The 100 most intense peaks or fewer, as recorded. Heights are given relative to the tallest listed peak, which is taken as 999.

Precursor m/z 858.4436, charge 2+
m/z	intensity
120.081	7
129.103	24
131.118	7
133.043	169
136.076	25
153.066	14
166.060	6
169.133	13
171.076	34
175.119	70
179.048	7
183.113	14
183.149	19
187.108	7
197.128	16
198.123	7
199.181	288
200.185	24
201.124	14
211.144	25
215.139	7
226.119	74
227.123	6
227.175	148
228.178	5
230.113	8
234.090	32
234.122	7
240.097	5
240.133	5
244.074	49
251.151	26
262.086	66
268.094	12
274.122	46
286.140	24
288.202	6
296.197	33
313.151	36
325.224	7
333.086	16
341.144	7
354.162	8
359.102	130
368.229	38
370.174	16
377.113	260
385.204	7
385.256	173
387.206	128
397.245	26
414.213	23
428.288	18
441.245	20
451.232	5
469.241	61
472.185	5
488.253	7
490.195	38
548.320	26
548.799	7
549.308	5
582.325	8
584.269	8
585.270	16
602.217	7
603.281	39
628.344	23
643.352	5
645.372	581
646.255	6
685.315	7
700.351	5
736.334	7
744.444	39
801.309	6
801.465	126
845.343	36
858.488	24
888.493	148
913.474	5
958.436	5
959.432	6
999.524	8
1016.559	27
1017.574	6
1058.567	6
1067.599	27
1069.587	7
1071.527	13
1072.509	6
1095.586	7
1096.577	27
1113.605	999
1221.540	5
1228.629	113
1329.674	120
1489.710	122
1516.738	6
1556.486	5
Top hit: IIC(cam)TDPQSGVPYPLR
Certainty: secure
PTMs: carbamidomethylation on C3; Molecular formula: C76H122N20O23S; Calculated monoisotopic mass: 1714.8712 Da; Matched intensity: 88%; Bonds covered: 13 of 14; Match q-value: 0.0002; Observed mass: 1714.873 Da
Peak labels:
1113.605	y10
645.372	y5
199.181	a2
377.113	int. C(cam)TD
385.256	y3
133.043	Imm-C(cam)
227.175	b2
888.493	y8
359.102	int. C(cam)TD-18
387.206	b3
801.465	y7
1489.710	y13
1329.674	y12
1228.629	y11
226.119	int. PQ
175.119	y1
262.086	int. C(cam)T
469.241	int. PQSGV
244.074	int. C(cam)T-18
274.122	int. IC(cam)
744.444	y6
603.281	b5
490.195	int. IC(cam)TD
368.229	y3-17
313.151	int. PQS
234.090	int. C(cam)T-28
1016.559	y9
1096.577	y10-17
548.320	y4
136.076	Imm-Y
211.144	int. PL
200.185	a2 M+1
628.344	y5-17
183.149	int. PL-28
197.128	int. VP
585.270	b5-18
370.174	int. PQSG
169.133	int. VP-28
999.524	y9-17
488.253	b4
198.123	int. PQ-28
341.144	int. DPQ
1095.586	y10-18
288.202	y2
227.123	int. PQ M+1
228.178	b2 M+1

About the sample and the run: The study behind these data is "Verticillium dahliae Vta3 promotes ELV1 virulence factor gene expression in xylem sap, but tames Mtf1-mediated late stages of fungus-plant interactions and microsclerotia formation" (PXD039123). The sample is from Verticillium dahliae JR2. Proteins were cut into peptides with trypsin. Mass spectrometer: Q Exactive HF. Charge deconvolution was applied to those fragments whose charge was readable.